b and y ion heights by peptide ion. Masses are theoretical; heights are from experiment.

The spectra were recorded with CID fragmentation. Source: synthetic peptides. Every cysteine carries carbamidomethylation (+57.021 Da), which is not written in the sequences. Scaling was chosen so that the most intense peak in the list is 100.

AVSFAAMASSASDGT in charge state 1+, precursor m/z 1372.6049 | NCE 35
productMz:450.183, ab:1.05, ion:y5
productMz:476.250, ab:0.69, ion:b5
productMz:537.215, ab:1.55, ion:y6
productMz:547.287, ab:4.89, ion:b6
productMz:624.247, ab:3.13, ion:y7
productMz:678.328, ab:25.42, ion:b7
productMz:695.284, ab:15.52, ion:y8
productMz:749.365, ab:51.61, ion:b8
productMz:826.325, ab:26.51, ion:y9
productMz:836.397, ab:47.63, ion:b9
productMz:897.362, ab:16.43, ion:y10
productMz:923.429, ab:21.64, ion:b10
productMz:968.399, ab:6.92, ion:y11
productMz:994.466, ab:56.64, ion:b11
productMz:1081.498, ab:39.33, ion:b12
productMz:1115.467, ab:11.13, ion:y12
productMz:1196.525, ab:100.00, ion:b13
productMz:1202.499, ab:19.64, ion:y13
productMz:1253.547, ab:91.65, ion:b14
productMz:1301.568, ab:3.27, ion:y14

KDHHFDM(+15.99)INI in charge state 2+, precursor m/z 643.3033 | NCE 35
productMz:244.129, ab:8.97, ion:b2
productMz:246.145, ab:15.60, ion:y2
productMz:333.161, ab:0.46, ion:b5^2+
productMz:359.229, ab:5.34, ion:y3
productMz:381.188, ab:12.10, ion:b3
productMz:390.675, ab:1.28, ion:b6^2+
productMz:453.213, ab:1.75, ion:y7^2+
productMz:464.193, ab:4.64, ion:b7^2+
productMz:506.264, ab:16.91, ion:y4
productMz:518.247, ab:14.58, ion:b4
productMz:520.735, ab:22.95, ion:b8^2+
productMz:521.742, ab:12.57, ion:y8^2+
productMz:577.756, ab:100.00, ion:b9^2+
productMz:621.291, ab:21.20, ion:y5
productMz:665.315, ab:13.27, ion:b5
productMz:768.360, ab:13.64, ion:y6
productMz:780.342, ab:25.83, ion:b6
productMz:905.419, ab:22.24, ion:y7
productMz:927.378, ab:8.00, ion:b7
productMz:1040.462, ab:33.01, ion:b8
productMz:1042.477, ab:23.68, ion:y8
productMz:1154.505, ab:1.17, ion:b9
productMz:1157.504, ab:7.23, ion:y9

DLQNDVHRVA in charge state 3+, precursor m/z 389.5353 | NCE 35
productMz:173.116, ab:0.03, ion:y3^2+
productMz:189.123, ab:0.14, ion:y2
productMz:229.118, ab:12.36, ion:b2
productMz:241.645, ab:1.74, ion:y4^2+
productMz:291.180, ab:12.76, ion:y5^2+
productMz:345.224, ab:1.41, ion:y3
productMz:348.693, ab:0.08, ion:y6^2+
productMz:357.177, ab:1.67, ion:b3
productMz:405.714, ab:36.40, ion:y7^2+
productMz:411.691, ab:0.31, ion:b7^2+
productMz:469.744, ab:100.00, ion:y8^2+
productMz:482.283, ab:1.96, ion:y4
productMz:489.741, ab:0.64, ion:b8^2+
productMz:526.286, ab:0.85, ion:y9^2+
productMz:539.275, ab:0.33, ion:b9^2+
productMz:581.352, ab:0.39, ion:y5
productMz:586.247, ab:2.35, ion:b5
productMz:685.315, ab:0.10, ion:b6
productMz:696.379, ab:0.17, ion:y6
productMz:810.422, ab:0.01, ion:y7
productMz:822.374, ab:0.02, ion:b7

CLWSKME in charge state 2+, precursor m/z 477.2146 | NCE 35
productMz:148.060, ab:3.98, ion:y1
productMz:247.618, ab:0.18, ion:y4^2+
productMz:274.122, ab:28.69, ion:b2
productMz:279.101, ab:5.63, ion:y2
productMz:338.168, ab:0.36, ion:b5^2+
productMz:340.657, ab:2.54, ion:y5^2+
productMz:397.199, ab:1.11, ion:y6^2+
productMz:403.688, ab:2.07, ion:b6^2+
productMz:407.196, ab:5.52, ion:y3
productMz:460.201, ab:17.13, ion:b3
productMz:494.228, ab:28.78, ion:y4
productMz:547.233, ab:3.81, ion:b4
productMz:675.328, ab:7.19, ion:b5
productMz:680.307, ab:100.00, ion:y5
productMz:793.391, ab:1.48, ion:y6
productMz:806.369, ab:13.82, ion:b6

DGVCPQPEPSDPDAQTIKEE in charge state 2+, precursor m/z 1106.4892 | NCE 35
productMz:405.198, ab:17.79, ion:y3
productMz:432.155, ab:6.36, ion:b4
productMz:518.282, ab:2.92, ion:y4
productMz:529.208, ab:1.70, ion:b5
productMz:573.270, ab:0.28, ion:y10^2+
productMz:619.330, ab:13.35, ion:y5
productMz:657.266, ab:22.40, ion:b6
productMz:665.312, ab:1.36, ion:y12^2+
productMz:747.388, ab:4.53, ion:y6
productMz:754.319, ab:2.77, ion:b7
productMz:778.360, ab:7.07, ion:y14^2+
productMz:818.425, ab:16.72, ion:y7
productMz:842.389, ab:2.62, ion:y15^2+
productMz:883.361, ab:46.58, ion:b8
productMz:890.915, ab:100.00, ion:y16^2+
productMz:933.452, ab:1.09, ion:y8
productMz:968.441, ab:0.90, ion:b18^2+
productMz:970.931, ab:83.40, ion:y17^2+
productMz:980.414, ab:0.90, ion:b9
productMz:1020.465, ab:5.91, ion:y18^2+
productMz:1030.505, ab:90.77, ion:y9
productMz:1032.963, ab:18.84, ion:b19^2+
productMz:1048.976, ab:18.54, ion:y19^2+
productMz:1067.446, ab:9.41, ion:b10
productMz:1145.532, ab:10.02, ion:y10
productMz:1182.473, ab:53.37, ion:b11
productMz:1232.564, ab:1.33, ion:y11
productMz:1279.526, ab:1.76, ion:b12
productMz:1329.617, ab:74.80, ion:y12
productMz:1394.553, ab:11.27, ion:b13
productMz:1458.659, ab:2.88, ion:y13
productMz:1465.590, ab:9.56, ion:b14
productMz:1555.712, ab:78.76, ion:y14
productMz:1593.649, ab:13.51, ion:b15
productMz:1683.771, ab:0.33, ion:y15
productMz:1694.696, ab:3.83, ion:b16
productMz:1780.824, ab:15.95, ion:y16
productMz:1807.780, ab:19.25, ion:b17
productMz:1935.875, ab:0.18, ion:b18
productMz:1940.854, ab:1.58, ion:y17

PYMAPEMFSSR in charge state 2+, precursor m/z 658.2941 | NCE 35
productMz:261.123, ab:43.63, ion:b2
productMz:262.151, ab:15.65, ion:y2
productMz:314.150, ab:1.88, ion:y5^2+
productMz:349.183, ab:5.29, ion:y3
productMz:392.164, ab:39.38, ion:b3
productMz:427.197, ab:3.96, ion:y7^2+
productMz:463.201, ab:51.27, ion:b4
productMz:496.251, ab:6.26, ion:y4
productMz:528.236, ab:5.45, ion:y9^2+
productMz:560.254, ab:4.68, ion:b5
productMz:627.292, ab:18.84, ion:y5
productMz:689.296, ab:1.24, ion:b6
productMz:756.334, ab:3.06, ion:y6
productMz:820.337, ab:3.64, ion:b7
productMz:853.387, ab:100.00, ion:y7
productMz:924.424, ab:23.85, ion:y8
productMz:1054.437, ab:0.99, ion:b9
productMz:1055.465, ab:24.43, ion:y9
productMz:1141.469, ab:0.35, ion:b10
productMz:1218.528, ab:0.89, ion:y10

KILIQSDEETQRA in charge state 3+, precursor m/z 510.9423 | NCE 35
productMz:187.611, ab:1.24, ion:y3^2+
productMz:238.135, ab:13.43, ion:y4^2+
productMz:242.186, ab:11.02, ion:b2
productMz:246.156, ab:20.89, ion:y2
productMz:298.710, ab:20.70, ion:b5^2+
productMz:302.656, ab:7.25, ion:y5^2+
productMz:342.226, ab:7.05, ion:b6^2+
productMz:355.270, ab:36.62, ion:b3
productMz:374.215, ab:44.87, ion:y3
productMz:399.740, ab:18.09, ion:b7^2+
productMz:424.691, ab:8.50, ion:y7^2+
productMz:468.207, ab:100.00, ion:y8^2+
productMz:468.354, ab:100.00, ion:b4
productMz:528.782, ab:54.98, ion:b9^2+
productMz:532.236, ab:46.53, ion:y9^2+
productMz:579.306, ab:68.26, ion:b10^2+
productMz:588.778, ab:22.81, ion:y10^2+
productMz:596.413, ab:42.11, ion:b5
productMz:604.305, ab:48.36, ion:y5
productMz:643.335, ab:20.00, ion:b11^2+
productMz:645.320, ab:14.79, ion:y11^2+
productMz:683.445, ab:13.79, ion:b6
productMz:721.386, ab:25.83, ion:b12^2+
productMz:733.348, ab:17.99, ion:y6
productMz:798.472, ab:31.67, ion:b7
productMz:848.374, ab:4.07, ion:y7
productMz:927.515, ab:20.07, ion:b8
productMz:935.406, ab:10.94, ion:y8
productMz:1056.557, ab:7.14, ion:b9
productMz:1063.465, ab:0.07, ion:y9
productMz:1157.605, ab:0.78, ion:b10

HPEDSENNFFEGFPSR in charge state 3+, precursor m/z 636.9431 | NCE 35
productMz:235.119, ab:1.43, ion:b2
productMz:240.098, ab:0.25, ion:b4^2+
productMz:262.151, ab:4.77, ion:y2
productMz:282.150, ab:2.51, ion:y5^2+
productMz:348.135, ab:1.13, ion:b6^2+
productMz:359.204, ab:42.92, ion:y3
productMz:364.162, ab:1.03, ion:b3
productMz:405.157, ab:0.52, ion:b7^2+
productMz:420.206, ab:15.30, ion:y7^2+
productMz:462.178, ab:14.21, ion:b8^2+
productMz:479.188, ab:2.11, ion:b4
productMz:493.740, ab:7.40, ion:y8^2+
productMz:506.272, ab:19.12, ion:y4
productMz:535.712, ab:76.46, ion:b9^2+
productMz:550.762, ab:2.11, ion:y9^2+
productMz:563.294, ab:58.79, ion:y5
productMz:566.221, ab:6.29, ion:b5
productMz:607.783, ab:5.15, ion:y10^2+
productMz:609.247, ab:100.00, ion:b10^2+
productMz:672.304, ab:3.30, ion:y11^2+
productMz:673.768, ab:45.46, ion:b11^2+
productMz:692.336, ab:32.98, ion:y6
productMz:695.263, ab:3.14, ion:b6
productMz:702.279, ab:20.04, ion:b12^2+
productMz:715.820, ab:1.21, ion:y12^2+
productMz:773.334, ab:3.92, ion:y13^2+
productMz:775.813, ab:69.48, ion:b13^2+
productMz:809.306, ab:3.82, ion:b7
productMz:824.339, ab:6.35, ion:b14^2+
productMz:837.855, ab:3.91, ion:y14^2+
productMz:839.405, ab:47.22, ion:y7
productMz:867.855, ab:3.35, ion:b15^2+
productMz:886.382, ab:9.12, ion:y15^2+
productMz:923.349, ab:13.53, ion:b8
productMz:986.473, ab:3.15, ion:y8
productMz:1070.417, ab:15.09, ion:b9
productMz:1100.516, ab:0.41, ion:y9
productMz:1217.486, ab:3.82, ion:b10
productMz:1403.550, ab:0.26, ion:b12

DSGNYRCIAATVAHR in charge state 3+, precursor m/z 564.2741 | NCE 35
productMz:175.119, ab:16.67, ion:y1
productMz:192.111, ab:0.83, ion:y3^2+
productMz:203.066, ab:4.85, ion:b2
productMz:241.645, ab:5.53, ion:y4^2+
productMz:260.088, ab:2.65, ion:b3
productMz:292.169, ab:10.19, ion:y5^2+
productMz:312.178, ab:24.84, ion:y2
productMz:327.688, ab:12.62, ion:y6^2+
productMz:347.151, ab:7.64, ion:b6^2+
productMz:363.206, ab:13.29, ion:y7^2+
productMz:374.131, ab:9.85, ion:b4
productMz:383.215, ab:84.33, ion:y3
productMz:427.167, ab:15.59, ion:b7^2+
productMz:482.283, ab:57.81, ion:y4
productMz:483.709, ab:47.88, ion:b8^2+
productMz:499.764, ab:14.18, ion:y9^2+
productMz:519.227, ab:72.22, ion:b9^2+
productMz:577.814, ab:12.38, ion:y10^2+
productMz:583.331, ab:81.49, ion:y5
productMz:605.269, ab:26.15, ion:b11^2+
productMz:654.368, ab:100.00, ion:y6
productMz:654.804, ab:100.00, ion:b12^2+
productMz:659.346, ab:32.54, ion:y11^2+
productMz:690.322, ab:22.06, ion:b13^2+
productMz:693.295, ab:13.49, ion:b6
productMz:716.367, ab:16.74, ion:y12^2+
productMz:725.405, ab:93.55, ion:y7
productMz:744.878, ab:61.43, ion:y13^2+
productMz:758.852, ab:17.80, ion:b14^2+
productMz:788.394, ab:21.06, ion:y14^2+
productMz:838.489, ab:4.11, ion:y8
productMz:853.326, ab:16.64, ion:b7
productMz:966.410, ab:11.05, ion:b8
productMz:998.520, ab:9.17, ion:y9
productMz:1037.447, ab:12.45, ion:b9
productMz:1108.484, ab:8.69, ion:b10
productMz:1209.532, ab:1.90, ion:b11
productMz:1308.600, ab:0.60, ion:b12
productMz:1379.637, ab:0.66, ion:b13